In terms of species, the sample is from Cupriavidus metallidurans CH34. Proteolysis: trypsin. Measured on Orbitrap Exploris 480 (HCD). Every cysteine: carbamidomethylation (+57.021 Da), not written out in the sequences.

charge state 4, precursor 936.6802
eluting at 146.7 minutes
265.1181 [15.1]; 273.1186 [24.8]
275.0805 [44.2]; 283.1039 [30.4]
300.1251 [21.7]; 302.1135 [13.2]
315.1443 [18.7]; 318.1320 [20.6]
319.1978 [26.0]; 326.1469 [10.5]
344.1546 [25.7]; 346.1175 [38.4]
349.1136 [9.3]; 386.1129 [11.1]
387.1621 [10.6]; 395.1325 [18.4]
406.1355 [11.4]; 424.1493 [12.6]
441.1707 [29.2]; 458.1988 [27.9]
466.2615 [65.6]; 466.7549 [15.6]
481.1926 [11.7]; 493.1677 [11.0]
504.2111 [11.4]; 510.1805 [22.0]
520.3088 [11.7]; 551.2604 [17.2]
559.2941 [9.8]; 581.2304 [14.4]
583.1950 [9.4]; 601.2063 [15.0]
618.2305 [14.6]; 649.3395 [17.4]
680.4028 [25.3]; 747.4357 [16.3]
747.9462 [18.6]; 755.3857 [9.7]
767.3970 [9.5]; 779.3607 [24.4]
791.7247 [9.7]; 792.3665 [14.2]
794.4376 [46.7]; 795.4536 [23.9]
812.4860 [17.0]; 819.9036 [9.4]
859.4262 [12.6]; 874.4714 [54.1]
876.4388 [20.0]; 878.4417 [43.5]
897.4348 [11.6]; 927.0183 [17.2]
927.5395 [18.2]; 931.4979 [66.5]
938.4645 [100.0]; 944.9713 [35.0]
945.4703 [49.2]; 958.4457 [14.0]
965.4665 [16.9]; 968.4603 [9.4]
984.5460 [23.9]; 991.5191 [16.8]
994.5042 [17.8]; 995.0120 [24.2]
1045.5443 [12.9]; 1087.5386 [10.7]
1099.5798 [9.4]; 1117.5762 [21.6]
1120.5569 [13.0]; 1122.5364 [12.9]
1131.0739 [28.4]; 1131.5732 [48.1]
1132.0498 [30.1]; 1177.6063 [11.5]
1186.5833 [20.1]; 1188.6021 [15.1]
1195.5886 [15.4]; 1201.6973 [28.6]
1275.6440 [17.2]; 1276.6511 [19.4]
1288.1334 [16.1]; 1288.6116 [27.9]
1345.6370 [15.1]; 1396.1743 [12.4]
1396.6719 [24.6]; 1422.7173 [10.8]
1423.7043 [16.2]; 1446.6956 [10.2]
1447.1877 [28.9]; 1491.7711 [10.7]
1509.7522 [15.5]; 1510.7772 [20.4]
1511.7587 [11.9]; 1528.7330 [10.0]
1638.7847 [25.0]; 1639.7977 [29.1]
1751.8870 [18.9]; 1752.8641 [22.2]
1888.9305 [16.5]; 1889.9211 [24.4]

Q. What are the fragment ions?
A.
931.50	y8
466.26	y4
945.47	y16^2+i
1131.57	y19^2+i
794.44	y7
346.12	int. NCA
944.97	y16^2
441.17	b5-NH3
1639.80	y14+i
1447.19	y24^2+i
1131.07	y19^2
458.20	b5
319.20	y3
344.15	b4
680.40	y6
1638.78	y14
273.12	int. SGQ
1396.67	y23^2+i
1889.92	y16+i
995.01	y17^2+i
1117.58	y9
318.13	int. TTD
1186.58	y20-NH3^2
876.44	y15^2
1276.65	y11+i
1751.89	y15
994.50	y17^2
1275.64	y11
1888.93	y16
1288.13	y21^2
1509.75	y13
1188.60	y10
1345.64	y22^2
601.21	b6-NH3
618.23	b6
1122.54	y19-NH3^2
1396.17	y23^2
481.19	int. YTTD
897.43	y22^3
504.21	int. TTDW
1422.72	y12
1087.54	y18^2
387.16	int. SGQN
326.15	b4-H2O
1446.70	y24^2
559.29	y9^2
755.39	y13^2
819.90	y14^2
1099.58	y9-H2O

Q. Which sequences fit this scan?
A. ASGQNCAYTTDWQSWVHLESFSAWHNTLFATK
ID confidence: 99%
Other contenders: none close

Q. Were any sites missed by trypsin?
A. Zero.

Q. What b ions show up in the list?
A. b4, b5 and b6.